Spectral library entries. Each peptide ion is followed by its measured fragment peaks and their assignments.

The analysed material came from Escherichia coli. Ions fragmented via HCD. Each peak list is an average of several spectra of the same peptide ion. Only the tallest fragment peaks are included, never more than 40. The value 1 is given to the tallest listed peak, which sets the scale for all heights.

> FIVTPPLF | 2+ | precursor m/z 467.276
m/z = 70.066 abundance = 1.000 ann = imm P, m/z = 71.086 abundance = 0.077, m/z = 72.081 abundance = 0.128 ann = imm V, m/z = 73.029 abundance = 0.117, m/z = 79.796 abundance = 0.086, m/z = 86.097 abundance = 0.765 ann = imm L/I, m/z = 87.045 abundance = 0.081, m/z = 89.060 abundance = 0.387
m/z = 99.044 abundance = 0.082, m/z = 120.081 abundance = 0.930 ann = imm F, m/z = 123.117 abundance = 0.119, m/z = 124.657 abundance = 0.087, m/z = 124.667 abundance = 0.084, m/z = 124.673 abundance = 0.104, m/z = 124.679 abundance = 0.135, m/z = 124.683 abundance = 0.157
m/z = 124.688 abundance = 0.099, m/z = 124.695 abundance = 0.305, m/z = 124.705 abundance = 0.311, m/z = 124.709 abundance = 0.073, m/z = 124.712 abundance = 0.134, m/z = 124.723 abundance = 0.352, m/z = 124.728 abundance = 0.085, m/z = 124.730 abundance = 0.088
m/z = 124.736 abundance = 0.085, m/z = 124.742 abundance = 0.132, m/z = 133.086 abundance = 0.208, m/z = 166.086 abundance = 0.782 ann = y1, m/z = 201.123 abundance = 0.075 ann = VT internal, m/z = 202.107 abundance = 0.106, m/z = 212.834 abundance = 0.250, m/z = 233.165 abundance = 0.250 ann = a2
m/z = 243.170 abundance = 0.086, m/z = 261.160 abundance = 0.141 ann = b2, m/z = 301.788 abundance = 0.210, m/z = 308.197 abundance = 0.205 ann = PPL internal, m/z = 461.275 abundance = 0.134 ann = b4, m/z = 473.275 abundance = 0.195 ann = y4, m/z = 498.816 abundance = 0.091, m/z = 558.328 abundance = 0.071 ann = b5
Probability: 99%

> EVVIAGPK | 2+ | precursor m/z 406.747
m/z = 60.045 abundance = 0.042, m/z = 70.066 abundance = 0.361 ann = imm P, m/z = 72.081 abundance = 1.000 ann = imm V, m/z = 74.061 abundance = 0.052, m/z = 84.045 abundance = 0.082 ann = imm E-H2O, m/z = 84.081 abundance = 0.100 ann = imm K-NH3, m/z = 86.097 abundance = 0.712 ann = imm L/I, m/z = 101.071 abundance = 0.032
m/z = 102.055 abundance = 0.084 ann = a1, m/z = 110.072 abundance = 0.080, m/z = 120.081 abundance = 0.142, m/z = 127.087 abundance = 0.032 ann = GP-CO internal, m/z = 129.102 abundance = 0.205 ann = y1-H2O, m/z = 130.086 abundance = 0.062 ann = y1-NH3, m/z = 136.076 abundance = 0.269, m/z = 147.113 abundance = 0.102 ann = y1
m/z = 155.082 abundance = 0.072 ann = GP internal, m/z = 157.133 abundance = 0.027, m/z = 158.095 abundance = 0.049, m/z = 159.091 abundance = 0.042, m/z = 170.060 abundance = 0.045, m/z = 173.092 abundance = 0.034, m/z = 175.119 abundance = 0.149, m/z = 183.113 abundance = 0.400
m/z = 183.149 abundance = 0.056, m/z = 185.165 abundance = 0.152 ann = VI-CO internal, m/z = 201.123 abundance = 0.329 ann = a2, m/z = 211.108 abundance = 0.062 ann = b2-H2O, m/z = 211.144 abundance = 0.023, m/z = 213.160 abundance = 0.054 ann = VI internal, m/z = 226.155 abundance = 0.045 ann = y2-H2O, m/z = 229.118 abundance = 0.063 ann = b2
m/z = 244.165 abundance = 0.161 ann = y2, m/z = 282.181 abundance = 0.035, m/z = 301.186 abundance = 0.262 ann = y3, m/z = 310.176 abundance = 0.073 ann = b3-H2O, m/z = 372.224 abundance = 0.482 ann = y4, m/z = 418.264 abundance = 0.028, m/z = 485.308 abundance = 0.278 ann = y5, m/z = 584.377 abundance = 0.198 ann = y6
Probability: 99%

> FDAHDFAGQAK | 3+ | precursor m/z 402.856
m/z = 84.045 abundance = 0.083 ann = imm Q-NH3, m/z = 84.081 abundance = 0.252 ann = imm K-NH3, m/z = 86.097 abundance = 0.447, m/z = 101.071 abundance = 0.045 ann = imm Q, m/z = 102.055 abundance = 0.054, m/z = 103.054 abundance = 0.065, m/z = 110.071 abundance = 0.266 ann = imm H, m/z = 120.081 abundance = 1.000 ann = imm F
m/z = 129.066 abundance = 0.028 ann = AG internal, m/z = 129.102 abundance = 0.321 ann = y1-H2O, m/z = 130.086 abundance = 0.099 ann = y1-NH3, m/z = 143.118 abundance = 0.037, m/z = 147.113 abundance = 0.120 ann = y1, m/z = 155.081 abundance = 0.030, m/z = 157.133 abundance = 0.122, m/z = 158.092 abundance = 0.046 ann = GQ-CO internal
m/z = 173.092 abundance = 0.081, m/z = 173.128 abundance = 0.118, m/z = 175.119 abundance = 0.092, m/z = 181.108 abundance = 0.025 ann = AH-CO internal, m/z = 186.087 abundance = 0.026 ann = GQ internal, m/z = 186.123 abundance = 0.030, m/z = 201.087 abundance = 0.055, m/z = 204.134 abundance = 0.071
m/z = 209.103 abundance = 0.043 ann = AH internal, m/z = 215.113 abundance = 0.035, m/z = 218.150 abundance = 0.063 ann = y2, m/z = 235.106 abundance = 0.032 ann = a2, m/z = 244.165 abundance = 0.124, m/z = 253.093 abundance = 0.057 ann = HD internal, m/z = 263.102 abundance = 0.026 ann = b2, m/z = 306.119 abundance = 0.029
m/z = 437.214 abundance = 0.030 ann = y8 2+, m/z = 439.156 abundance = 0.037 ann = DAHD internal, m/z = 474.266 abundance = 0.027 ann = y5, m/z = 527.354 abundance = 0.035, m/z = 556.346 abundance = 0.025, m/z = 605.307 abundance = 0.046, m/z = 620.343 abundance = 0.027, m/z = 736.362 abundance = 0.026 ann = y7
Probability: 99%